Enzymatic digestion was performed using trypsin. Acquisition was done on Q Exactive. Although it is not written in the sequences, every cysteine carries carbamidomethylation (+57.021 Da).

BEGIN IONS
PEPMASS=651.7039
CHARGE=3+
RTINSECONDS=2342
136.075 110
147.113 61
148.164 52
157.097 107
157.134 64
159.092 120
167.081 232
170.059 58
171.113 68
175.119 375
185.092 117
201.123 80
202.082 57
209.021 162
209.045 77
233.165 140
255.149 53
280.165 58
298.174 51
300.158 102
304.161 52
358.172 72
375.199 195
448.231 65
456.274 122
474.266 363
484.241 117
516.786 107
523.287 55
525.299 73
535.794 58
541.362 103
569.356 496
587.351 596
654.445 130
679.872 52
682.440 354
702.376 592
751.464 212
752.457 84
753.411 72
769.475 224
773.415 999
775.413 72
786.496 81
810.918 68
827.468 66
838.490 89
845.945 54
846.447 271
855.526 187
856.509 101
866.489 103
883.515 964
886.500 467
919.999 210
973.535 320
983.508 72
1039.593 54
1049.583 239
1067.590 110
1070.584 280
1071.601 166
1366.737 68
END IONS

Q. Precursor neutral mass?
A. Result 1952.090 Da; calc: (m/z − 1.00728) × 3.

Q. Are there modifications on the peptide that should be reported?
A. No reportable modification.

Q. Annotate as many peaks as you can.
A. 175.12 = y1+; 304.16 = y2+; 375.20 = y3+; 474.27 = y4+; 587.35 = y5+; 702.38 = y6+; 773.42 = y7+; 886.50 = y8+; 973.54 = y9+; 1070.58 = y10+; 535.79 = y10++; 456.27 = b3+; 569.36 = b4+; 682.44 = b5+; 769.48 = b6+; 883.52 = b7+; 1366.74 = b12+; 358.17 = y3-NH3+; 751.46 = b6-H2O+; 866.49 = b7-NH3+; 1049.58 = b9-H2O+; 525.30 = b9-H2O++; 541.36 = a4+; 654.45 = a5+; 855.53 = a7+; 157.10 = internal-PS-CO; 167.08 = internal-PS-H2O; 171.11 = internal-VA; 185.09 = internal-PS; 201.12 = internal-LS; 202.08 = internal-SN; 280.17 = internal-PSL-H2O; 298.17 = internal-PSL; 484.24 = internal-PSLAD; 159.09 = imm. W

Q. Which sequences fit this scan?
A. RWLLLSNPSLADIVAER (99%)